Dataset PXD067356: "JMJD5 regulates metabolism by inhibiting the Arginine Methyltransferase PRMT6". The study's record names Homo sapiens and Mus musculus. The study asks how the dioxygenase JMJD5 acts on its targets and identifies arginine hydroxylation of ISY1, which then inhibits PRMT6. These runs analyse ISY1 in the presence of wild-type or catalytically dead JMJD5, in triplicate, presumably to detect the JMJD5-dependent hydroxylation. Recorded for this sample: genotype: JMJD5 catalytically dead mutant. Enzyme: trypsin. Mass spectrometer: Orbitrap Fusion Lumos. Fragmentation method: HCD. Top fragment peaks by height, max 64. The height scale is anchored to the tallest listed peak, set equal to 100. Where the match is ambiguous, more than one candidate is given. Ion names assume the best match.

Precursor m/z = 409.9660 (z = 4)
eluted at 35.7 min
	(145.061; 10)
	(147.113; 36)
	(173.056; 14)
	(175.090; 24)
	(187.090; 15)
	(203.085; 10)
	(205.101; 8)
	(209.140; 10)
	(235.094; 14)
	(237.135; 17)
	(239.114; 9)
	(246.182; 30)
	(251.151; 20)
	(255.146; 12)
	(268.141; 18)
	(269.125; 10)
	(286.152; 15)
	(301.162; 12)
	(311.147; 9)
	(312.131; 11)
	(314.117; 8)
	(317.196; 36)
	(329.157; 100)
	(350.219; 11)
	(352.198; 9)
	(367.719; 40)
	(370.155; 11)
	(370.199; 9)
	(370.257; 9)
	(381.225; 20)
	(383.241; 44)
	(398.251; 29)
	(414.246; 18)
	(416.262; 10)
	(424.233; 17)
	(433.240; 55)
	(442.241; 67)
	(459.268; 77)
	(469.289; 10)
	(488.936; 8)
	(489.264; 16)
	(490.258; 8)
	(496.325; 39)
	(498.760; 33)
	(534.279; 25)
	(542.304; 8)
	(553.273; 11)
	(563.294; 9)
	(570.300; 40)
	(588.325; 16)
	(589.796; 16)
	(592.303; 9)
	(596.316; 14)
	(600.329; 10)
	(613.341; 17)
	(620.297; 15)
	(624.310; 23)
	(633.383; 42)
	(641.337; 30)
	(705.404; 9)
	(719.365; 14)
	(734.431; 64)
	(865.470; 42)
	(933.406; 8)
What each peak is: 145.06 is a1; 147.11 is y1; 173.06 is b1; 175.09 is AM-CO internal; 203.09 is AM internal; 209.14 is HV-CO internal; 237.14 is HV internal; 239.11 is TH internal; 246.18 is y2; 251.15 is HL internal; 301.16 is a2; 311.15 is b2-H2O; 312.13 is b2-NH3; 317.20 is y5++; 329.16 is b2; 350.22 is LHV internal; 352.20 is THL internal; 367.72 is y6++; 370.16 is MTH internal; 383.24 is y3; 398.25 is RLQ internal; 414.25 is a3; 424.23 is b3-H2O; 433.24 is y7++; 442.24 is b3; 469.29 is RLQA internal; 488.94 is y12+++; 496.33 is y4; 498.76 is y8++; 534.28 is y9++; 542.30 is a4; 553.27 is b4-NH3; 570.30 is b4; 589.80 is y10-NH3++; 613.34 is a5; 624.31 is b5-NH3; 633.38 is y5; 641.34 is b5; 734.43 is y6; 865.47 is y7
Suggested sequence: (carb)-ERLQAMMTHLHVK
Match confidence: probable
Alternatives: -
Modifications: carbamylation on the N-terminus
Calculated mass: 1635.8338 Da
Mass error: +0.7 ppm
Matched intensity: 75%
Bond coverage: 12 of 12
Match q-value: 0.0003
Measured neutral mass: 1635.835 Da
Stretches of unproven order: none